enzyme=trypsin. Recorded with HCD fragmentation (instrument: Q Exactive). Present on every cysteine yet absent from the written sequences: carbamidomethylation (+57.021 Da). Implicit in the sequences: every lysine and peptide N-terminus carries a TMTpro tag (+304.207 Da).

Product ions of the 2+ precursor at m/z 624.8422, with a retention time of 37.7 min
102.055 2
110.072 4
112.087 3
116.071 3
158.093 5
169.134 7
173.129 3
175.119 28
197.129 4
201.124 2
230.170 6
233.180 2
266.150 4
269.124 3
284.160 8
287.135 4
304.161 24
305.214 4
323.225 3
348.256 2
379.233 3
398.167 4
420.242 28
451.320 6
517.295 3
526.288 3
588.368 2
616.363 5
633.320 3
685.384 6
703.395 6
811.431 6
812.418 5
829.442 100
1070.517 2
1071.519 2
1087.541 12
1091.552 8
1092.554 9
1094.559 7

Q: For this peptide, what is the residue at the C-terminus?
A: Arginine [R].

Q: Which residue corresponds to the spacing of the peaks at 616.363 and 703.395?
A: Gap: 87.032 | Match: serine (S) | Residue mass: 87.032

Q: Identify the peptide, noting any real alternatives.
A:
  DPVSIEER, probability 99%

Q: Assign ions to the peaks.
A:
E immonium 102.055
R-NH3 immonium 112.087
y1-NH3 158.093
int(PV-CO) 169.134
int(SI-CO) 173.129
y1 175.119
int(PV) 197.129
int(SI) 201.124
int(PVS-H2O) 266.150
int(PVS) 284.160
y2-NH3 287.135
y2 304.161
cleaved tag 305.214
b1 420.242
b2 517.295
int(PVSIE) 526.288
a3 588.368
b3 616.363
y5 633.320
b4-H2O 685.384
b4 703.395
y7-H2O 811.431
y7-NH3 812.418
y7 829.442